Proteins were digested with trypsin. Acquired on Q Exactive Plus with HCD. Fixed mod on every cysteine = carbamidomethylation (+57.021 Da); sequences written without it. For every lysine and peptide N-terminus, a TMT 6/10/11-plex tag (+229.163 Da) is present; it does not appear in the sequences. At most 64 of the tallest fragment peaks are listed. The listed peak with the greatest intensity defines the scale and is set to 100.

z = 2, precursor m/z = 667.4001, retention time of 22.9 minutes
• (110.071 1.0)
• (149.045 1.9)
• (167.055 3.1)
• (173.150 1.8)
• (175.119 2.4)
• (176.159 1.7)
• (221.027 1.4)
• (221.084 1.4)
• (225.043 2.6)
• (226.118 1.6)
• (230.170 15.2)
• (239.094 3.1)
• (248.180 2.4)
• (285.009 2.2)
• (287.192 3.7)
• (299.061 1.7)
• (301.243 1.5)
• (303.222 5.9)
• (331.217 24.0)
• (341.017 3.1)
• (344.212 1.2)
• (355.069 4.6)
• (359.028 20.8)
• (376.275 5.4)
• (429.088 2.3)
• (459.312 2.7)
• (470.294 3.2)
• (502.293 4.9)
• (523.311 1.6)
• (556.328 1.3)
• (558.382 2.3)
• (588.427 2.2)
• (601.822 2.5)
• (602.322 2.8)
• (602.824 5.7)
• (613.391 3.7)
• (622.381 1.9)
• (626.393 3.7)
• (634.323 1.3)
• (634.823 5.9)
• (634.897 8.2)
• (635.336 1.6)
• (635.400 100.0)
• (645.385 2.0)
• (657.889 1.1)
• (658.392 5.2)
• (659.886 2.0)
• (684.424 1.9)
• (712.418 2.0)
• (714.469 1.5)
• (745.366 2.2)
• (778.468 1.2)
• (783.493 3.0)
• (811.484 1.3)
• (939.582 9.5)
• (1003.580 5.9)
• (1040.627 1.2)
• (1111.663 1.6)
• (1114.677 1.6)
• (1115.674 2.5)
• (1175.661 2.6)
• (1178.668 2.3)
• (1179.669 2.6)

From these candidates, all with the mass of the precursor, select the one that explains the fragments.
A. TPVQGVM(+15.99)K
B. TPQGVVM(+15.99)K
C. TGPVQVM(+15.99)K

B, that is, TPQGVVM(+15.99)K. Matched fragment ions of the b and y series: 8 for A, 10 for B and 8 for C.

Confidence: high, 99%
Labelled peaks:
intact tag: 230.170
a1: 303.222
b1: 331.217
y1: 376.275
y2-64: 459.312
y7-64(2+): 470.294
y7(2+): 502.293
y2: 523.311
b3: 556.328
y3-64: 558.382
y3: 622.381
prec-64(2+): 635.400
prec-18(2+): 658.392
a5: 684.424
b5: 712.418
y5-64: 714.469
y5: 778.468
a6: 783.493
b6: 811.484
y7-64: 939.582
y7: 1003.580